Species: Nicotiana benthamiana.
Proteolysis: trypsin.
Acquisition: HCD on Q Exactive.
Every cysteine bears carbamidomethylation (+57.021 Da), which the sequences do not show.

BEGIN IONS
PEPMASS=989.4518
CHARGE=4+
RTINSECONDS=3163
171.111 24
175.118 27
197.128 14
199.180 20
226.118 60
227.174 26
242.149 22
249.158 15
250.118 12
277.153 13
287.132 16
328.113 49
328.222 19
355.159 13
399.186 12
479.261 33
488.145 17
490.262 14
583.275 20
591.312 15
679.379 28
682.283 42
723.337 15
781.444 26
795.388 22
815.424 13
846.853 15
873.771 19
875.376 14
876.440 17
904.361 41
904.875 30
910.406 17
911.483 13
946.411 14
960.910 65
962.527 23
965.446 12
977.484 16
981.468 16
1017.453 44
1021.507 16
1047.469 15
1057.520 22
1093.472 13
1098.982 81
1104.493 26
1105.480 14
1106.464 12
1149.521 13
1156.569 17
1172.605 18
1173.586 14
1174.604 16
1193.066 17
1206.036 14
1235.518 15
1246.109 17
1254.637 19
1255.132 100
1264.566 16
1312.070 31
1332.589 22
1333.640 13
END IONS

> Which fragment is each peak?
175.118 y1, 795.388 y6, 910.406 y7, 1047.469 y8, 1104.493 y9, 1235.518 y10, 846.853 y14++, 904.361 y15++, 960.910 y16++, 1017.453 y17++, 1098.982 y18++, 1206.036 y20++, 1312.070 y22++, 227.174 b2, 328.222 b3, 781.444 b8, 1332.589 b12, 199.180 a2, 328.113 internal PDD, 355.159 internal PEGA, 488.145 internal DCPD

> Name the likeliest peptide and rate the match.
LITPEGAVEFDCPDDVYILDQAEEMGHDLPYSCR (90%)

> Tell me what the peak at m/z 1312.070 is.
It is y22++ at m/z 1312.070: the last 22 residues (PDDVYILDQAEEMGHDLPYSCR), charge 2+.

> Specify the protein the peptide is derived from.
Ferredoxin (P83526, Nicotiana tabacum), residues 7 to 40 (shared; other genes: 2).

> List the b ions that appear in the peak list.
b2, b3, b8 and b12.

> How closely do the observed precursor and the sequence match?
Error +8.8 ppm vs. calculated m/z 989.4431.